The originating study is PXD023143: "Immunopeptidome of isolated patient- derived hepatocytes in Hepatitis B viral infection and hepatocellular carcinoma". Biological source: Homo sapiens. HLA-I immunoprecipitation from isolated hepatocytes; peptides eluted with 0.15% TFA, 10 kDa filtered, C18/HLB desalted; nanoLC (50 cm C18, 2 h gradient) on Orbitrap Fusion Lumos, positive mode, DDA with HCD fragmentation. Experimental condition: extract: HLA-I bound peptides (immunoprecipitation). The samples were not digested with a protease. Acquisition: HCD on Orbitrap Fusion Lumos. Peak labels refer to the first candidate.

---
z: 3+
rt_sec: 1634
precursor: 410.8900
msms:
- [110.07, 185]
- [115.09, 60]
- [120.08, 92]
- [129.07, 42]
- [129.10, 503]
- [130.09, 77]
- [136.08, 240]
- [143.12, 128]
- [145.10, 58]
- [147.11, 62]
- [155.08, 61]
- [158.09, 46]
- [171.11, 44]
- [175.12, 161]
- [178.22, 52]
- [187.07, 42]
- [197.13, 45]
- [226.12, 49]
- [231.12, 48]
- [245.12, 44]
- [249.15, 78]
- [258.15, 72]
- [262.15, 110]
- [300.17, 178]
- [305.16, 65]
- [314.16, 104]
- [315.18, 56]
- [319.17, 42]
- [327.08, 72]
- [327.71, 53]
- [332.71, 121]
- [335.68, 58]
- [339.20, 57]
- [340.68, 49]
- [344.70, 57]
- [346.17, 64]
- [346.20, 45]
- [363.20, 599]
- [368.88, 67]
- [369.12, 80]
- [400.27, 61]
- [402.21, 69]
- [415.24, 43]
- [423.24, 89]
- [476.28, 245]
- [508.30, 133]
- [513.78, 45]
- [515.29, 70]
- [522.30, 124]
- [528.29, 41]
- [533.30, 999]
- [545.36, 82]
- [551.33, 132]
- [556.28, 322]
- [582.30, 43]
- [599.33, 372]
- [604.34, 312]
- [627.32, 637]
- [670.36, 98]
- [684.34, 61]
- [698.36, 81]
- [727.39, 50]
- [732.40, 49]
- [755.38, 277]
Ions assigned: 175.12 -> y1, 262.15 -> y2, 363.20 -> y3, 476.28 -> y4, 533.30 -> y5, 604.34 -> y6, 732.40 -> y8, 315.18 -> b3, 158.09 -> b3^2+, 402.21 -> b4, 556.28 -> b6, 627.32 -> b7, 314.16 -> b7^2+, 698.36 -> b8, 755.38 -> b9, 245.12 -> y2-17, 346.17 -> y3-17, 515.29 -> y5-18, 258.15 -> y5-18^2+, 305.16 -> b7-18^2+, 340.68 -> b8-18^2+, 528.29 -> a6, 599.33 -> a7, 670.36 -> a8, 727.39 -> a9, 129.07 -> GA internal, 143.12 -> GL-28 internal, 155.08 -> PG internal, 171.11 -> GL internal, 226.12 -> PGA internal
Call: GTRSPGAAGLTSR, near certain
PTMs: none | Calculated mass: 1229.6476 Da | Precursor error: +0.4 ppm | Matched intensity: 63% | Bond coverage: 10 of 12 | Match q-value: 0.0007 | Organism: Homo sapiens | Order taken from the database: G1-R3